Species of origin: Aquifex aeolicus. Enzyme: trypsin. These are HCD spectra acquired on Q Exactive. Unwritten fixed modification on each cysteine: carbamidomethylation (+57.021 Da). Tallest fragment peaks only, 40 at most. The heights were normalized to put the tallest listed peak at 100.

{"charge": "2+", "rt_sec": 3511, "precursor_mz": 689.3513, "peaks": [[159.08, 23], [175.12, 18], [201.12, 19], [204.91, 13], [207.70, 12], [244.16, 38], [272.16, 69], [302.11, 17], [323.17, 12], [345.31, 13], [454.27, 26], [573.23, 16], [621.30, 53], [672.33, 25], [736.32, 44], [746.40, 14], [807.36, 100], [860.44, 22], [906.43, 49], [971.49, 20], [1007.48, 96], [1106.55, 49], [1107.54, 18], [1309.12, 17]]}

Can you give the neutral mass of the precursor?
Multiplying (m/z − 1.00728) by 2 gives a neutral mass of 1376.688 Da.

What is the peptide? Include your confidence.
{"SAIVTVADSGGSTGR": "99%"}

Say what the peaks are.
y(1): 175.12
y(7): 621.30
y(8): 736.32
y(9): 807.36
y(10): 906.43
y(11): 1007.48
y(12): 1106.55
b(2): 159.08
b(3): 272.16
b(5)-H2O: 454.27
a(3): 244.16
int(VT): 201.12

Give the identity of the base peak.
The signal at m/z 807.36 is annotated y(9): the last 9 residues (ADSGGSTGR), charge 1+.

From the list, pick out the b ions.
b2 and b3.

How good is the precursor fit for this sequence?
Theory gives m/z 689.3521; the error is then -1.1 ppm.